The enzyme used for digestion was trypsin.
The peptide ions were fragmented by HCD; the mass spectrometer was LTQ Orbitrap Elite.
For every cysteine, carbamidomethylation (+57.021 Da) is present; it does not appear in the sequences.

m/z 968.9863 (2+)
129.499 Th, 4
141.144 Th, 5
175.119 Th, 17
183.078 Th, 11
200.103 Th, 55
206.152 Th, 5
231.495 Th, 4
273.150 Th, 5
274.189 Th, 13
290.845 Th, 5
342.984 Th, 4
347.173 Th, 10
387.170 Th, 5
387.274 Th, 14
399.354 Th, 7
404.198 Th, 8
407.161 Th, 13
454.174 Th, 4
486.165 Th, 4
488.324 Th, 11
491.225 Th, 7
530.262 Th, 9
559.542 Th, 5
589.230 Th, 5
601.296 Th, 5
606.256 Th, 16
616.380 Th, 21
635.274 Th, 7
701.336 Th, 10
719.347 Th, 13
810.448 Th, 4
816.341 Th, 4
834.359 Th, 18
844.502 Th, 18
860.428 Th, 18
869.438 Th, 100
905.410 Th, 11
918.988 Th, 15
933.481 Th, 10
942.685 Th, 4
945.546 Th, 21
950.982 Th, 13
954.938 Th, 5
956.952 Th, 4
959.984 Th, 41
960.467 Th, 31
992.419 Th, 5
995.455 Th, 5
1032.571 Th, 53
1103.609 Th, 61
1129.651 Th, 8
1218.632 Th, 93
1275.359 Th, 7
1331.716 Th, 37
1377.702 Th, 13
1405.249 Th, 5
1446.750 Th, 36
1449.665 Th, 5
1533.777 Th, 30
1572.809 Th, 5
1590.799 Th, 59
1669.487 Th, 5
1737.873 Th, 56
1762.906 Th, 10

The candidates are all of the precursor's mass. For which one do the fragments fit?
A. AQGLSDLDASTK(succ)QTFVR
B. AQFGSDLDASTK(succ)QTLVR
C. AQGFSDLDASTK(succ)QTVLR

AQFGSDLDASTK(succ)QTLVR, labeled B.

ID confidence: probable
Ions assigned: 869.438 y15++ | 1218.632 y10 | 1103.609 y9 | 1590.799 y14 | 1737.873 y15 | 200.103 b2 | 1032.571 y8 | 959.984 p-H2O++ | 1331.716 y11 | 1446.750 y12 | 960.467 p-NH3++ | 1533.777 y13 | 616.380 y5 | 945.546 y7 | 834.359 b8 | 860.428 y15-H2O++ | 844.502 y6 | 175.119 y1 | 606.256 b6 | 387.274 y3 | 274.189 y2 | 719.347 b7 | 407.161 internal FGSD | 488.324 y4 | 183.078 b2-NH3 | 905.410 b9 | 933.481 y16++ | 347.173 b3 | 701.336 b7-H2O | 404.198 b4 | 491.225 b5 | 1449.665 b13 | 601.296 y10-NH3++ | 589.230 b6-NH3 | 992.419 b10 | 1572.809 y14-H2O | 387.170 b4-NH3 | 816.341 b8-H2O